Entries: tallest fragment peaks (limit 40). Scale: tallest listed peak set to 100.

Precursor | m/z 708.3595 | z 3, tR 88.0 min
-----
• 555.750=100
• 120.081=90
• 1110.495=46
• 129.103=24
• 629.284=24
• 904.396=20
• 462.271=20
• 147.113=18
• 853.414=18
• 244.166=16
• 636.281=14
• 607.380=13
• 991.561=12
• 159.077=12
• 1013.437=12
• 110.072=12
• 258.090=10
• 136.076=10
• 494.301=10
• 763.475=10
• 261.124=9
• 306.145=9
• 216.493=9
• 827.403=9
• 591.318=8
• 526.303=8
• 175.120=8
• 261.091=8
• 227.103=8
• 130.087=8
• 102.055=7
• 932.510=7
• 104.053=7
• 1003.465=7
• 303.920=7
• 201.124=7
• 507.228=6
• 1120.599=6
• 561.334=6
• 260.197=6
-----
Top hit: KAFC(cam)EPGNVENNGVLSFIK
Confidence: 0.99
Modifications: carbamidomethylation on C4
Formula: C94H147N25O29S
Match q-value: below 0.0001
Protein: Tyrosine--tRNA ligase, cytoplasmic (Yars1, Q91WQ3)
Residues: 247-265
Species: Mus musculus
Precursor neutral mass: 2122.057 Da
Order not shown by the fragments: K1-E5, P6-N8, G13-V14, S16-F17
Assignments: 102.055 (E immonium) | 120.081 (F immonium) | 129.103 (y(1)-H2O) | 130.087 (y(1)-NH3) | 147.113 (y(1)) | 260.197 (y(2)) | 494.301 (y(4)) | 607.380 (y(5)) | 636.281 (b(5)) | 763.475 (y(7)) | 904.396 (b(8)) | 991.561 (y(9)) | 1003.465 (b(9)) | 1120.599 (y(10))
Likely co-fragmented peptide: SAFPC(cam)FDEPAFK [z=2] - 159.077 (b(2)) | 306.145 (b(3)) | 462.271 (y(4)) | 591.318 (y(5)) | 853.414 (y(7)) | 1013.437 (y(8)) | 1110.495 (y(9))

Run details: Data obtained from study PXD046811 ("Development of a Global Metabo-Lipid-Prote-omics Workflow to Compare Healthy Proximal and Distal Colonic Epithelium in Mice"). Organism: Mus musculus. Protease for the digest: trypsin. Note that the data were acquired on Q Exactive HF-X with HCD fragmentation.